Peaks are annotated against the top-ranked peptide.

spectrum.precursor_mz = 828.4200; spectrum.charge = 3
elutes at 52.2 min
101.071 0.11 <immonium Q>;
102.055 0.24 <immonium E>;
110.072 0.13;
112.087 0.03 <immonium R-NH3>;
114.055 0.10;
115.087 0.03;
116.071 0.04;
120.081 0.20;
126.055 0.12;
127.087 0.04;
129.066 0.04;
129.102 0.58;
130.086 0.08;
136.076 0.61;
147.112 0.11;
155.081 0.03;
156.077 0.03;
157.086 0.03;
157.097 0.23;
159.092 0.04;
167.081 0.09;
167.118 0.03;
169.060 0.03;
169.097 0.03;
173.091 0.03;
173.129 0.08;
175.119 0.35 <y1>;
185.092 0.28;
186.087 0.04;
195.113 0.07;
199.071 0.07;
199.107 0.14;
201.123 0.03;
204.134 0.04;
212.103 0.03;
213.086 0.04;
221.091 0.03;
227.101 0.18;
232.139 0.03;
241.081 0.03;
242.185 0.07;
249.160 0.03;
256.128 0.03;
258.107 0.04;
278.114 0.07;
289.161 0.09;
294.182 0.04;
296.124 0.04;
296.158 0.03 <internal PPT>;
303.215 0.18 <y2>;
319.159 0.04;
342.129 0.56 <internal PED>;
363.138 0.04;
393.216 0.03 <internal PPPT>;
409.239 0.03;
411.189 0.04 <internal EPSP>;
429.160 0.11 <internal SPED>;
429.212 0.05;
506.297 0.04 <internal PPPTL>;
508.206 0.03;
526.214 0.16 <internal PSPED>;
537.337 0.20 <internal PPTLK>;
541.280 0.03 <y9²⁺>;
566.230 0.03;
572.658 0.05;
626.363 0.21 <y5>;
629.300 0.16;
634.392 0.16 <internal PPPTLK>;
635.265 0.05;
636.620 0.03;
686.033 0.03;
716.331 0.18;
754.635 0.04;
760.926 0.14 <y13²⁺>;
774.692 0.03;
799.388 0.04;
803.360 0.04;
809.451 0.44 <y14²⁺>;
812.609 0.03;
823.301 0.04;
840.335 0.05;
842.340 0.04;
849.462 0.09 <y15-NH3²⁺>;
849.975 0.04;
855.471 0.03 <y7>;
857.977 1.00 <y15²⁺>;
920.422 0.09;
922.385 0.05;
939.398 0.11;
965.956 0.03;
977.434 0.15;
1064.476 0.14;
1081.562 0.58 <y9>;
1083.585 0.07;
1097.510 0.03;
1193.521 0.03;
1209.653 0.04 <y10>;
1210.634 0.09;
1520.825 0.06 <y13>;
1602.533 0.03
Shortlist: {"(carb)-AEPSPEDPPPTLKPETQPPEKR": "fairly confident, 90%"}
Modified residues: carbamylation on the N-terminus
Molecular formula: C108H171N29O38
Protein: PHD finger protein 23 (PHF23, Q9BUL5)
Protein positions: 6-27
Order not fixed by the main ion series: A1-D7, P10-L12, P14-E15, T16-Q17, P18-E20

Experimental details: This sample is of Homo sapiens origin. How were the ions fragmented? By HCD.